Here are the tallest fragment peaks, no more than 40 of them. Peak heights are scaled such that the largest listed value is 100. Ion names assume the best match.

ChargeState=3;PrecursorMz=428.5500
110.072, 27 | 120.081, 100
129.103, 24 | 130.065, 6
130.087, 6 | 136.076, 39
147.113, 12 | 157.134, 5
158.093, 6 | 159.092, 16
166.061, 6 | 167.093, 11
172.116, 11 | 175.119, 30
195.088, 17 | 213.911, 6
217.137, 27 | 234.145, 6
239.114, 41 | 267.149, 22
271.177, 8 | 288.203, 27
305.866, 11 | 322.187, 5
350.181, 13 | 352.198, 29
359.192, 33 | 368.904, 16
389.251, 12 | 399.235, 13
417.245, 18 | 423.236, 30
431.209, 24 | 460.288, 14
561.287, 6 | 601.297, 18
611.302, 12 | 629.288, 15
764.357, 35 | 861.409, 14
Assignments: [(110.072, "imm(H)"), (136.076, "imm(Y)"), (158.093, "y_1-NH3"), (175.119, "y_1"), (239.114, "b_2"), (271.177, "y_2-NH3"), (288.203, "y_2"), (322.187, "int(HLA)"), (352.198, "b_3"), (399.235, "y_3-H2O"), (417.245, "y_3"), (423.236, "b_4"), (431.209, "y_7^2"), (601.297, "y_5"), (764.357, "y_6"), (861.409, "y_7")]
Best hit: THLAPYSD[Dehydrated]ELR
Confidence: about even, 55%
Close rivals: THLAPYS[Dehydrated]DELR (less likely, 30%)
The fragments leave the site open.
Protein match: Apolipoprotein A-I (APOA1, P02647)

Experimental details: Sampled organism(s): Homo sapiens. Discovery proteomics of cerebrospinal fluid from adults with bacterial meningitis, tuberculous meningitis, encephalitis or non-CNS infections, to find protein biomarkers that identify the cause of CNS infection. Candidates (lipocalin 2) were then validated by ELISA in an independent cohort. Sample conditions: material: cerebrospinal fluid. Digestion was done with trypsin. What were the spectra measured on? Q Exactive HF.